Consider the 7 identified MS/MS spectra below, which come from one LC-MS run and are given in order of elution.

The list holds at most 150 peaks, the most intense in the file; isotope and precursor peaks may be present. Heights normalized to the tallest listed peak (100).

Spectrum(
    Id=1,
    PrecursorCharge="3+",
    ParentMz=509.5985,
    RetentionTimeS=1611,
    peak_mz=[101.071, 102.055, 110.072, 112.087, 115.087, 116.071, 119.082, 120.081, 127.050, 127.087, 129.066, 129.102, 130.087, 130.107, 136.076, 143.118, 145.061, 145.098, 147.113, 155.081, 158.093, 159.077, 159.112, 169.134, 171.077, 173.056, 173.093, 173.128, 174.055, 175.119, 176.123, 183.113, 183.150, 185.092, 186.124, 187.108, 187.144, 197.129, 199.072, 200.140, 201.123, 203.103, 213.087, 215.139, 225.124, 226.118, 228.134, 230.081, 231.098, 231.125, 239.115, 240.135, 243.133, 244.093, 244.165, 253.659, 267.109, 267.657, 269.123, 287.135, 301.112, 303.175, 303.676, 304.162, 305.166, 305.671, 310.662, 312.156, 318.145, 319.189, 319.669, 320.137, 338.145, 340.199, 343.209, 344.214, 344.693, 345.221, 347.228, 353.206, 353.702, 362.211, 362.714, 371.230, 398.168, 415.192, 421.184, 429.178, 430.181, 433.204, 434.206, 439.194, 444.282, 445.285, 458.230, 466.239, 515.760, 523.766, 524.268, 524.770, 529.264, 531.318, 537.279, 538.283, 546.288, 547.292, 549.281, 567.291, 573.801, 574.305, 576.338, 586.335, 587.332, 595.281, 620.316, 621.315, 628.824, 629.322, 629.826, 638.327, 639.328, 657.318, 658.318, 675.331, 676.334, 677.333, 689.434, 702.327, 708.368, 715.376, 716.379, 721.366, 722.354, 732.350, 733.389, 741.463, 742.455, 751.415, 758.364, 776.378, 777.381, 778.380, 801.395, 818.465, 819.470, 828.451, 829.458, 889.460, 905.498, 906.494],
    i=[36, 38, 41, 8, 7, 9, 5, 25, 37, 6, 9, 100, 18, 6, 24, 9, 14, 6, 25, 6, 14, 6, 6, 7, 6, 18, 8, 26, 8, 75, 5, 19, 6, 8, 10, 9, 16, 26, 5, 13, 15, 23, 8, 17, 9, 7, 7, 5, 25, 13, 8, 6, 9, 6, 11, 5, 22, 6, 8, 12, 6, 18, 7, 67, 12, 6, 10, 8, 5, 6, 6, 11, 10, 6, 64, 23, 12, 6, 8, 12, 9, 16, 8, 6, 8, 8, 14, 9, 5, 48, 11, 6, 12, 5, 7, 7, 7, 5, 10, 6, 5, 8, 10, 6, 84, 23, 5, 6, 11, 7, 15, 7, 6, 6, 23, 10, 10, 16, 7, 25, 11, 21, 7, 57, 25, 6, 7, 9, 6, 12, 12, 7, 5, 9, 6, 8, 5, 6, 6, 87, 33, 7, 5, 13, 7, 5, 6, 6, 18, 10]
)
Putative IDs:
1. AKHEATITELEER	98%
Taxon: Drosophila melanogaster; Neutral mass: 1525.774 Da
Peak annotations:
mz,ion
102.06,Imm-E
110.07,Imm-H
112.09,Imm-R-NH3
158.09,y1-NH3
175.12,y1
176.12,y1 iso1
183.11,b2-NH3
200.14,b2
287.14,y2-NH3
304.16,y2
305.17,y2 iso1
310.66,b6-H2O^2
319.19,b3-H2O
319.67,b6^2
320.14,HEA-H2O internal
338.15,HEA internal
415.19,y3-H2O
433.20,y3
434.21,y3 iso1
439.19,HEAT internal
466.24,b4
529.26,y4-NH3
537.28,b5
538.28,b5 iso1
546.29,y4
547.29,y4 iso1
620.32,b6-H2O
621.32,b6-H2O iso1
638.33,b6
639.33,b6 iso1
657.32,y5-H2O
658.32,y5-H2O iso1
675.33,y5
676.33,y5 iso1
677.33,y5 iso2
751.42,b7
758.36,y6-H2O
776.38,y6
777.38,y6 iso1
778.38,y6 iso2
889.46,y7
Probable co-eluting peptide: LSELTQTVK, charge 2, m/z 509.79; its peaks: y1 147.11, b2 201.12, y3 347.23, y5 576.34, y7 818.47, y8 905.50

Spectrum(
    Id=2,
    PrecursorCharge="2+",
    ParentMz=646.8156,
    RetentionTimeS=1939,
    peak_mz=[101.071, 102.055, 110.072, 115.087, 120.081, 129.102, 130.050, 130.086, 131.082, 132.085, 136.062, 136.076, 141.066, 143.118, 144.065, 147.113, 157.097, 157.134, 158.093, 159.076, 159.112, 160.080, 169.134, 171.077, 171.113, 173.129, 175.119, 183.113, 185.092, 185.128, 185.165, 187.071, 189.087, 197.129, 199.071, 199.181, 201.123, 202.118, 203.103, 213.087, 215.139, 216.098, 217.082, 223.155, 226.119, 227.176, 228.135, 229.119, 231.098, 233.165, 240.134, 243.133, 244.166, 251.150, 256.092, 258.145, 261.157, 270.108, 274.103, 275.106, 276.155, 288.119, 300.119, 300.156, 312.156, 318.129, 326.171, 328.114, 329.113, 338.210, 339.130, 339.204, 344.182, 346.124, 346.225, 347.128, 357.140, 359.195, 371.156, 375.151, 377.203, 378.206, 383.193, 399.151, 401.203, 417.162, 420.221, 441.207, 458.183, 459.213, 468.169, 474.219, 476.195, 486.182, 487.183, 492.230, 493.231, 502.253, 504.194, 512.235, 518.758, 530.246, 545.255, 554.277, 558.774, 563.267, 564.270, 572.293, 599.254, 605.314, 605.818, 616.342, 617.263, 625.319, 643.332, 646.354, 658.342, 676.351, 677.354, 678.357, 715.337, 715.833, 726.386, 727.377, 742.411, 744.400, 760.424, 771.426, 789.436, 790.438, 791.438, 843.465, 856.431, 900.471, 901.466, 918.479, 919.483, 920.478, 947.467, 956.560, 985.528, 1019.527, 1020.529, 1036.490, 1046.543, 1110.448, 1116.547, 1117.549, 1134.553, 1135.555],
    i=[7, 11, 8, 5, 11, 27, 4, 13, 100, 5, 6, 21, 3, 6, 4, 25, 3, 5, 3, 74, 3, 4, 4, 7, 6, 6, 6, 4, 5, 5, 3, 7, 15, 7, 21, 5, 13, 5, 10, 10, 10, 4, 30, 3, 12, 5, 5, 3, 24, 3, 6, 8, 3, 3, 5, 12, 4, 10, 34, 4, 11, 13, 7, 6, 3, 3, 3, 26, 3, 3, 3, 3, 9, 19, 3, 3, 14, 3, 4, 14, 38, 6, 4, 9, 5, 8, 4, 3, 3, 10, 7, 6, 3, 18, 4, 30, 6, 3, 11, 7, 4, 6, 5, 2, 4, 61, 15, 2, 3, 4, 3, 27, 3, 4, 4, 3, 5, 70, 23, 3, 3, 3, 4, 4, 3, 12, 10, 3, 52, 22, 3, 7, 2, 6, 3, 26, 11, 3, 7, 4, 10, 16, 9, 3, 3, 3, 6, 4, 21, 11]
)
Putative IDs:
1. SADTEIIADTEK	99%
Neutral mass: 1291.617 Da
Peak annotations:
mz,ion
102.06,Imm-E
129.10,y1-H2O
130.09,y1-NH3
131.08,a2
132.09,a2 iso1
141.07,b2-H2O
147.11,y1
157.13,IA-CO internal
159.08,b2
160.08,b2 iso1
185.13,IA internal
187.07,AD internal
189.09,DT-CO internal
199.07,DT-H2O internal
199.18,II-CO internal
203.10,TE-CO internal
213.09,TE-H2O internal
215.14,EI-CO internal
217.08,DT internal
227.18,II internal
231.10,TE internal
243.13,EI internal
256.09,b3-H2O
258.15,y2-H2O
270.11,ADT-H2O internal
274.10,b3
275.11,b3 iso1
276.16,y2
288.12,ADT internal
300.16,IAD internal
326.17,TEI-H2O internal
328.11,DTE-H2O internal
344.18,TEI internal
346.12,DTE internal
347.13,DTE internal iso1
357.14,b4-H2O
359.20,y3-H2O
375.15,b4
377.20,y3
378.21,y3 iso1
401.20,IADT internal
417.16,ADTE internal
474.22,y4-H2O
486.18,b5-H2O
487.18,b5-H2O iso1
492.23,y4
493.23,y4 iso1
504.19,b5
545.26,y5-H2O
558.77,y10-H2O^2
563.27,y5
564.27,y5 iso1
658.34,y6-H2O
676.35,y6
677.35,y6 iso1
678.36,y6 iso2
771.43,y7-H2O
789.44,y7
790.44,y7 iso1
791.44,y7 iso2
900.47,y8-H2O
918.48,y8
919.48,y8 iso1
1019.53,y9
1020.53,y9 iso1
1116.55,y10-H2O
1117.55,y10-H2O iso1
1134.55,y10
1135.56,y10 iso1
Probable co-eluting peptide: KVTTTASAPQLVQPVASSR, charge 3, m/z 647.70; its peaks: y1 175.12, y4 420.22, y6 616.34, y7 744.40, b8 760.42, y8 843.47, b10 985.53

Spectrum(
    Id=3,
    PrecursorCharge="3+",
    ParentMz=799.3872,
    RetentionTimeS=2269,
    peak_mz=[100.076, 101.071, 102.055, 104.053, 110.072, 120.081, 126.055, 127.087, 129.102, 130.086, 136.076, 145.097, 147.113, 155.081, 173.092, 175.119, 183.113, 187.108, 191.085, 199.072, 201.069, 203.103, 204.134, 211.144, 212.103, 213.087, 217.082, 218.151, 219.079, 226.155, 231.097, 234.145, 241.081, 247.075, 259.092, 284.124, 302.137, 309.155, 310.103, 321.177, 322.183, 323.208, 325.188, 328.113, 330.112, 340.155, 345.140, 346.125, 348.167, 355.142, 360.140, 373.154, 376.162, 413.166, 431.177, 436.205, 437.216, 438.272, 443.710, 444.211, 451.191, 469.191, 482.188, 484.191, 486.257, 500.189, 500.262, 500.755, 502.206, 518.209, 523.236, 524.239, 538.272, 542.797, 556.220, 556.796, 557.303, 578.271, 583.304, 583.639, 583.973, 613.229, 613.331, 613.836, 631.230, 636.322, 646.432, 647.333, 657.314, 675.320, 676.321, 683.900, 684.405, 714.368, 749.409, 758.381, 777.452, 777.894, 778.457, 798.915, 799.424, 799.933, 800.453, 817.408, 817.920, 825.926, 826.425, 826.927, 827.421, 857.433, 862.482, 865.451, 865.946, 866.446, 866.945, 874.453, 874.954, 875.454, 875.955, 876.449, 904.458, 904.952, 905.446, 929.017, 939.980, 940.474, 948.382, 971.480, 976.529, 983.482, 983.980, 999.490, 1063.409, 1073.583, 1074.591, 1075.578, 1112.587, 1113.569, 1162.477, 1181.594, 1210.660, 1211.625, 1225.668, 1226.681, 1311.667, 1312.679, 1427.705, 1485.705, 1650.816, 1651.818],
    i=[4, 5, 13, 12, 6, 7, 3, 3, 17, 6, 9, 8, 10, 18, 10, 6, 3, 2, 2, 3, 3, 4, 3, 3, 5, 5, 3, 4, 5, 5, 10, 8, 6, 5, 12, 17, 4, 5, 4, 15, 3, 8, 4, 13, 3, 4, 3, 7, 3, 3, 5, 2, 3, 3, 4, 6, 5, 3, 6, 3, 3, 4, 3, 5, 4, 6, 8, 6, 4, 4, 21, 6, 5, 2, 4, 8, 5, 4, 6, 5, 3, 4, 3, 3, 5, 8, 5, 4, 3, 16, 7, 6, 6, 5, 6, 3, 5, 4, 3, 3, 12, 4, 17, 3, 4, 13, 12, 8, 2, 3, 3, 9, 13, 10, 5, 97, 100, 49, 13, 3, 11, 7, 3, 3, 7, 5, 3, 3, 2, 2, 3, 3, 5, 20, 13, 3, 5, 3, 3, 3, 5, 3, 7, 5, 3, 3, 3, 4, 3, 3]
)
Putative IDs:
1. ATEESMPPNQTHPNLLISDSSK	99%
Taxon: Drosophila melanogaster; Neutral mass: 2395.140 Da
Peak annotations:
mz,ion
101.07,Imm-Q
102.06,Imm-E
104.05,Imm-M
110.07,Imm-H
129.10,y1-H2O
130.09,y1-NH3
145.10,a2
147.11,y1
155.08,b2-H2O
173.09,b2
191.09,SM-CO internal
199.07,ES-H2O internal
201.07,SM-H2O internal
203.10,TE-CO internal
212.10,PN internal
213.09,TE-H2O internal
217.08,ES internal
219.08,SM internal
231.10,TE internal
234.15,y2
241.08,EE-H2O internal
259.09,EE internal
284.12,b3-H2O
302.14,b3
309.16,PPN internal
321.18,y3
322.18,y3 iso1
325.19,PNL internal
328.11,EES-H2O internal
346.13,EES internal
360.14,TEE internal
413.17,b4-H2O
431.18,b4
436.21,y4
437.22,PPNQ internal
438.27,PNLL internal
518.21,b5
523.24,y5
524.24,y5 iso1
578.27,PNQTH internal
636.32,y6
675.32,PPNQTH internal
676.32,PPNQTH internal iso1
749.41,y7
817.41,y15-NH3^2
825.93,y15^2
826.43,y15^2 iso1
826.93,y15^2 iso2
827.42,y15^2 iso3
862.48,y8
865.45,y16-H2O^2
865.95,y16-NH3^2
866.45,y16-NH3^2 iso1
866.95,y16-NH3^2 iso2
874.45,y16^2
874.95,y16^2 iso1
875.45,y16^2 iso2
875.96,y16^2 iso3
939.98,y17^2
940.47,y17^2 iso1
976.53,y9
983.48,y18^2
983.98,y18^2 iso1
1073.58,y10
1074.59,y10 iso1

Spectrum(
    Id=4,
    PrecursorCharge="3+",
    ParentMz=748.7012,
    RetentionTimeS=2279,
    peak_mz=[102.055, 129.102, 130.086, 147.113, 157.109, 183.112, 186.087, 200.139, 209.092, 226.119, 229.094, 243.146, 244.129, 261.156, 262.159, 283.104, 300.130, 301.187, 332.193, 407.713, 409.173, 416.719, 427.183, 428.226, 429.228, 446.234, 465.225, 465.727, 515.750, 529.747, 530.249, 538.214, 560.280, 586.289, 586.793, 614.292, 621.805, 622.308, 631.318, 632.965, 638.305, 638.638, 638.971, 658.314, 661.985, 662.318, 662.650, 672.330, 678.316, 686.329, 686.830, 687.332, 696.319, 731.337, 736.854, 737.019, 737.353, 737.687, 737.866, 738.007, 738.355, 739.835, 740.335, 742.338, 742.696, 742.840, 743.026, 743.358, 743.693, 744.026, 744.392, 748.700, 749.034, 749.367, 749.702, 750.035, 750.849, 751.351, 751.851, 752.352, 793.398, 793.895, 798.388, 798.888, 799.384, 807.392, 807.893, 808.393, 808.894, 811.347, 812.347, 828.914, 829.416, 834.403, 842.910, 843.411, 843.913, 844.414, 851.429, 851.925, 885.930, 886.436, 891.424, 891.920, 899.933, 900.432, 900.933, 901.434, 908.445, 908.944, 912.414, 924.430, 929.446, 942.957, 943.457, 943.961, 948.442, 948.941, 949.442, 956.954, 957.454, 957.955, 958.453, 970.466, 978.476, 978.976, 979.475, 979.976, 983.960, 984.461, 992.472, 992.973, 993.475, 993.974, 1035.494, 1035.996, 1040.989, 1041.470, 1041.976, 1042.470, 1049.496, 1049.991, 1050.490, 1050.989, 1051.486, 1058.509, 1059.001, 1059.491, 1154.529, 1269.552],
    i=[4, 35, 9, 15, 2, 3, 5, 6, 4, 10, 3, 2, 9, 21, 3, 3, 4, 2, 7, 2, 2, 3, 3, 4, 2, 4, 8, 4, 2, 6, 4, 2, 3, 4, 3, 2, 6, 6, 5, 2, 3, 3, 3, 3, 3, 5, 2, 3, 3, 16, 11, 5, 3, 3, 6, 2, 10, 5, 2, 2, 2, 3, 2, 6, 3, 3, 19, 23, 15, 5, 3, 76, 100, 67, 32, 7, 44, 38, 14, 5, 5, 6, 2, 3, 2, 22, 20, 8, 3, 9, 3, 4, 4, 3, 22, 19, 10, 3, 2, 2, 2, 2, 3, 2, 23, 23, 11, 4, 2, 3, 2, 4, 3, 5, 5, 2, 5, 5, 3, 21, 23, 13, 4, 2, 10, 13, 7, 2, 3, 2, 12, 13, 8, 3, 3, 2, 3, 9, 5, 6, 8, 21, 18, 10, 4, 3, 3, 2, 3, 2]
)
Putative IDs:
1. RAAETERDELAEEIANNANK	99%
Neutral mass: 2243.082 Da
Peak annotations:
mz,ion
102.06,Imm-E
129.10,y1-H2O
130.09,y1-NH3
147.11,y1
186.09,AN internal
229.09,NN internal
243.15,y2-H2O
244.13,y2-NH3
261.16,y2
262.16,y2 iso1
300.13,ANN internal
332.19,y3
407.71,b7^2
428.23,b4
446.23,y4
465.23,b8^2
465.73,b8^2 iso1
529.75,b9^2
530.25,b9^2 iso1
560.28,y5
586.29,b10^2
586.79,b10^2 iso1
614.29,y6-NH3
621.81,b11^2
622.31,b11^2 iso1
631.32,y6
658.31,b6
686.33,b12^2
686.83,b12^2 iso1
687.33,b12^2 iso2
742.34,b13-NH3^2
742.70,p-H2O^3
742.84,b13-NH3^2 iso1
743.03,p-NH3^3
743.36,p-NH3^3 iso1
743.69,p-NH3^3 iso2
744.03,p-NH3^3 iso3
748.70,p^3
749.03,p^3 iso1
749.37,p^3 iso2
749.70,p^3 iso3
750.85,b13^2
751.35,b13^2 iso1
751.85,b13^2 iso2
752.35,b13^2 iso3
793.90,y14^2
798.39,b14-H2O^2
798.89,b14-H2O^2 iso1
799.38,b14-H2O^2 iso2
807.39,b14^2
807.89,b14^2 iso1
808.39,b14^2 iso2
808.89,b14^2 iso3
834.40,b15-NH3^2
842.91,b15^2
843.41,b15^2 iso1
843.91,b15^2 iso2
844.41,b15^2 iso3
891.42,b16-NH3^2
891.92,b16-NH3^2 iso1
899.93,b16^2
900.43,b16^2 iso1
900.93,b16^2 iso2
901.43,b16^2 iso3
908.94,y16^2
912.41,b8-NH3
929.45,b8
948.44,b17-NH3^2
948.94,b17-NH3^2 iso1
949.44,b17-NH3^2 iso2
956.95,b17^2
957.45,b17^2 iso1
957.96,b17^2 iso2
958.45,b17^2 iso3
983.96,b18-NH3^2
984.46,b18-NH3^2 iso1
992.47,b18^2
992.97,b18^2 iso1
993.48,b18^2 iso2
993.97,b18^2 iso3
1035.49,y19-H2O^2
1036.00,y19-H2O^2 iso1
1040.99,b19-NH3^2
1049.50,b19^2
1049.99,b19^2 iso1
1050.49,b19^2 iso2
1050.99,b19^2 iso3

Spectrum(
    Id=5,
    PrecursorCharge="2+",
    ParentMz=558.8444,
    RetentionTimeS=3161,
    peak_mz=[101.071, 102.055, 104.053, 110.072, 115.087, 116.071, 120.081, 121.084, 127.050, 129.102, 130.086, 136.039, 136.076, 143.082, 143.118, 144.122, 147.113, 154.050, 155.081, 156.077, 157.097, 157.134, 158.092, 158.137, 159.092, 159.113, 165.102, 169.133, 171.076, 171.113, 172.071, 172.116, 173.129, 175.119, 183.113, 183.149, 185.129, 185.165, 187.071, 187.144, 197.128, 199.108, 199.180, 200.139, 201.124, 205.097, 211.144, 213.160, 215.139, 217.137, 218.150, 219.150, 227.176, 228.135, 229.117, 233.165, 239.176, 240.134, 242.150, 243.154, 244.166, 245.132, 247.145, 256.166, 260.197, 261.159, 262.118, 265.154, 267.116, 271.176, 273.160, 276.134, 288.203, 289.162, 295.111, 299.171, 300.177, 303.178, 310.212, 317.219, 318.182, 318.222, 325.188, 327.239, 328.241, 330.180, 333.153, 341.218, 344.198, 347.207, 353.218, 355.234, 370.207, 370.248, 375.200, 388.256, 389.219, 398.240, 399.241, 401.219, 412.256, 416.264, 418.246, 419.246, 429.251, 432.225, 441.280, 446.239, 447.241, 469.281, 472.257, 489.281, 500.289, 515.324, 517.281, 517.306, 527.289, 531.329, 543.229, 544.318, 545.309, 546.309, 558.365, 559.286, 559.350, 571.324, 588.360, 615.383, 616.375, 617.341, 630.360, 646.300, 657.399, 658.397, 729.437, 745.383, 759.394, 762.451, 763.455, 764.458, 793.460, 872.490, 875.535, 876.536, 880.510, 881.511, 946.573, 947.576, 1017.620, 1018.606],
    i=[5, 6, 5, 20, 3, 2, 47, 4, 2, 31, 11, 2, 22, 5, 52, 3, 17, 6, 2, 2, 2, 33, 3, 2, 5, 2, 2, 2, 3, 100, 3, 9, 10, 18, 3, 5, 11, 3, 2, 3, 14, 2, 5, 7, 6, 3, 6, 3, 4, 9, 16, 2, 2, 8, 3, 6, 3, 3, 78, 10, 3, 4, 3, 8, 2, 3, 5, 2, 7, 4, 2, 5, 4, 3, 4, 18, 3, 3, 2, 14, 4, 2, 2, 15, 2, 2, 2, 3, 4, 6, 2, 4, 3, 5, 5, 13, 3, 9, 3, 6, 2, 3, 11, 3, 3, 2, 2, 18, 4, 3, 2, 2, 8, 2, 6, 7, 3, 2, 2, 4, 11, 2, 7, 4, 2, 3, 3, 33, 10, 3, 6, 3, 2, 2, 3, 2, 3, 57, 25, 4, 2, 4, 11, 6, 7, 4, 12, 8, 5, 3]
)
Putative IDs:
1. VAAIFGGLAVAK	99%
Taxon: Drosophila melanogaster; Neutral mass: 1115.674 Da
Peak annotations:
mz,ion
115.09,AA-CO internal
120.08,Imm-F
121.08,Imm-F iso1
129.10,y1-H2O
130.09,y1-NH3
143.08,AA internal
143.12,a2
144.12,a2 iso1
147.11,y1
157.13,AI-CO internal
158.14,AI-CO internal iso1
171.11,b2
172.12,b2 iso1
185.13,AI internal
200.14,y2-H2O
201.12,y2-NH3
205.10,FG internal
218.15,y2
228.14,GGL internal
233.17,IF-CO internal
242.15,b3
243.15,b3 iso1
256.17,AAI internal
261.16,IF internal
262.12,FGG internal
299.17,GGLA internal
300.18,GGLA internal iso1
317.22,y3
318.18,IFG internal
318.22,y3 iso1
327.24,a4
328.24,a4 iso1
341.22,GLAV internal
355.23,b4
370.25,y4-H2O
375.20,IFGG internal
388.26,y4
389.22,AIFG internal
615.38,y7
729.44,b8
762.45,y8
763.46,y8 iso1
764.46,y8 iso2
875.54,y9
876.54,y9 iso1
946.57,y10
947.58,y10 iso1

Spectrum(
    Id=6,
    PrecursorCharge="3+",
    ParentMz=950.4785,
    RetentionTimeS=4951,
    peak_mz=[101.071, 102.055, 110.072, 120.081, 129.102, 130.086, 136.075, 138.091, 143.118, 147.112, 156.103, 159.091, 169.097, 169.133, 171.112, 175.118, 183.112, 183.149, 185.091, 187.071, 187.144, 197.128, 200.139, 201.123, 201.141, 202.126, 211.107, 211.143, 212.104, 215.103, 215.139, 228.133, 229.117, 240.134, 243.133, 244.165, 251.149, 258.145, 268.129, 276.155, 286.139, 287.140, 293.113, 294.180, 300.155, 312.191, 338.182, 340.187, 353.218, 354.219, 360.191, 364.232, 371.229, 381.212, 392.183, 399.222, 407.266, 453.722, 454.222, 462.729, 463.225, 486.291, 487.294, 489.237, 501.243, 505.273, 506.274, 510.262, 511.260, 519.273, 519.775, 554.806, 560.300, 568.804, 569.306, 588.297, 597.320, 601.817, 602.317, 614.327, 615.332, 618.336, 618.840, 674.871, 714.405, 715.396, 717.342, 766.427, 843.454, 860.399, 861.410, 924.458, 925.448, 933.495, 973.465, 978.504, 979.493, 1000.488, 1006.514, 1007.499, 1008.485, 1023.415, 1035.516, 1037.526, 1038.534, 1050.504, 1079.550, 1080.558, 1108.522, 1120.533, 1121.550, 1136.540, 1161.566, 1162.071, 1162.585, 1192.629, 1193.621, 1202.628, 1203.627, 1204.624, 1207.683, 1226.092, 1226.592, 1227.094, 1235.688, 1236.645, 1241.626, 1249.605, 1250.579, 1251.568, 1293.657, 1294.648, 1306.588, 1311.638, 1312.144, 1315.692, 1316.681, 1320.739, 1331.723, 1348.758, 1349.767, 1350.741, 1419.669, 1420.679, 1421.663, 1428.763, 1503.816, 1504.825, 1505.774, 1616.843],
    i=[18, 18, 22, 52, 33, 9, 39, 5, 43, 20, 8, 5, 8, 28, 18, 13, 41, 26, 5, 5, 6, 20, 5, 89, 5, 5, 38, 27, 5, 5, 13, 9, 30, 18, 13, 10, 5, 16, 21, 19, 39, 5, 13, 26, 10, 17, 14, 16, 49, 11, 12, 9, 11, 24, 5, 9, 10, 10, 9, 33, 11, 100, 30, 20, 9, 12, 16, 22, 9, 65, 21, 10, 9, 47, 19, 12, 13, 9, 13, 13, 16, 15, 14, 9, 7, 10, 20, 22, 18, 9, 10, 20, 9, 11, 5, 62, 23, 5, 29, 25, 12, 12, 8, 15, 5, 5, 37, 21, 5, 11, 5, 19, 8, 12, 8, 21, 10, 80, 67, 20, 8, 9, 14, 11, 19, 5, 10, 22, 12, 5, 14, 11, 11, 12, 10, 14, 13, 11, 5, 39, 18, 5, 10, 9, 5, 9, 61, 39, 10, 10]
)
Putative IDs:
1. EVGIEFMDLYSHLIPVYEVEPLEK	90%
Taxon: Drosophila melanogaster; Neutral mass: 2848.414 Da
Peak annotations:
mz,ion
102.06,a1
110.07,Imm-H
120.08,Imm-F
129.10,y1-H2O
130.09,y1-NH3
136.08,Imm-Y
147.11,y1
201.12,a2
202.13,a2 iso1
211.11,b2-H2O
229.12,b2
258.15,a3
268.13,b3-H2O
276.16,y2
286.14,b3
287.14,b3 iso1
300.16,GIE internal
338.18,SHL internal
340.19,EPL internal
360.19,PVY internal
364.23,HLI internal
371.23,y3-H2O
381.21,b4-H2O
392.18,DLY internal
399.22,b4
486.29,y4
487.29,y4 iso1
489.24,PVYE internal
501.24,LYSH internal
588.30,PVYEV internal
597.32,y5-H2O
601.82,y10^2
602.32,y10^2 iso1
615.33,y5
714.41,y6
717.34,PVYEVE internal
1006.51,y8
1202.63,y10
1203.63,y10 iso1
1204.62,y10 iso2

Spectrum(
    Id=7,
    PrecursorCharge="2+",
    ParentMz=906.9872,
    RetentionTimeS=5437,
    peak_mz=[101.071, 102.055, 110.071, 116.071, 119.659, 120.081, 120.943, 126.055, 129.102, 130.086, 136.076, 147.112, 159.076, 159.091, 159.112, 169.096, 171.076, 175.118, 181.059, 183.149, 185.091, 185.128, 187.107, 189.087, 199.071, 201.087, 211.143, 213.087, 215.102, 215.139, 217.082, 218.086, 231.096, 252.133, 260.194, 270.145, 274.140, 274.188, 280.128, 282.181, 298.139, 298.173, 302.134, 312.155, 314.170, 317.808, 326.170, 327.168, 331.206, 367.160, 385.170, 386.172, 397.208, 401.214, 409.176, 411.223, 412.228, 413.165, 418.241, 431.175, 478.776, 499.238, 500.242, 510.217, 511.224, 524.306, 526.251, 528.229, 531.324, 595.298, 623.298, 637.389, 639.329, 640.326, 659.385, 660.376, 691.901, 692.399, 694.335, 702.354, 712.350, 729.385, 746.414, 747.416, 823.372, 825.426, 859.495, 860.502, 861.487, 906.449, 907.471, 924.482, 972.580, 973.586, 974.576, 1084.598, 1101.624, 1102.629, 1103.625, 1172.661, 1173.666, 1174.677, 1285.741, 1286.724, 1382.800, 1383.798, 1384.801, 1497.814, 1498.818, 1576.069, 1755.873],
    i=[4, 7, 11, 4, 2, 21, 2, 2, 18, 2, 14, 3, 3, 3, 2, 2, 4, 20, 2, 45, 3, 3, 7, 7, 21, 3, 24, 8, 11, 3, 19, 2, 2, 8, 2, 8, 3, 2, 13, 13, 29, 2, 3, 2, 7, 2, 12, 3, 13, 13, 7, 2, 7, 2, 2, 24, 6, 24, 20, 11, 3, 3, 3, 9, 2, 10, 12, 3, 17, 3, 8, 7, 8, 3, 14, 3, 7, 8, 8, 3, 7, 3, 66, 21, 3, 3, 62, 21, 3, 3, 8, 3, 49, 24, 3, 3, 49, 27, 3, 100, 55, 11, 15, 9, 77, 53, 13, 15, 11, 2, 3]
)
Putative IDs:
1. ESVDPIAELLSQLSGVR	99%
Taxon: Drosophila melanogaster; Neutral mass: 1811.960 Da
Peak annotations:
mz,ion
101.07,Imm-Q
102.06,a1
159.11,SV-CO internal
169.10,SV-H2O internal
175.12,y1
183.15,PI-CO internal
185.09,DP-CO internal
185.13,IA internal
187.11,SV internal
189.09,a2
199.07,b2-H2O
201.09,AE internal
211.14,PI internal
213.09,DP internal
215.10,VD internal
217.08,b2
218.09,b2 iso1
274.19,y2
282.18,PIA internal
298.14,b3-H2O
302.13,SVD internal
312.16,VDP internal
314.17,IAE internal
326.17,DPI internal
331.21,y3
397.21,DPIA internal
401.21,y4-NH3
411.22,PIAE internal
412.23,PIAE internal iso1
413.17,b4-H2O
418.24,y4
431.18,b4
510.22,b5-H2O
511.22,b5-H2O iso1
524.31,PIAEL internal
528.23,b5
531.32,y5
623.30,b6-H2O
637.39,PIAELL internal
659.39,y6
691.90,y13^2
692.40,y13^2 iso1
694.34,b7-H2O
712.35,b7
729.39,y7-NH3
746.41,y7
747.42,y7 iso1
823.37,b8-H2O
859.50,y8
860.50,y8 iso1
972.58,y9
973.59,y9 iso1
1084.60,y10-NH3
1101.62,y10
1102.63,y10 iso1
1103.63,y10 iso2
1172.66,y11
1173.67,y11 iso1
1174.68,y11 iso2
1285.74,y12
1382.80,y13
1383.80,y13 iso1
1384.80,y13 iso2
1497.81,y14
1498.82,y14 iso1

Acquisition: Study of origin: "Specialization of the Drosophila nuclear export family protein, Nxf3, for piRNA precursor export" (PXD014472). Derived from Drosophila melanogaster. Ovaries from about 100 w1118 flies lysed in RIPA buffer, Nxf3 immunoprecipitated with an antibody on protein A/G magnetic beads, trypsin-digested on beads, analysed on a Q Exactive HF and searched with SequestHT in Proteome Discoverer 2.2. Sample conditions: strain: w1118; material: ovary; genotype: wild type (control); time: 3-5 days old; treatment: Nxf3 immunoprecipitation; extract: anti-Nxf3 immunoprecipitate, on-bead trypsin digest. The protein sample was treated with trypsin for digestion. The measurements used Q Exactive HF as the mass spectrometer and HCD for fragmentation.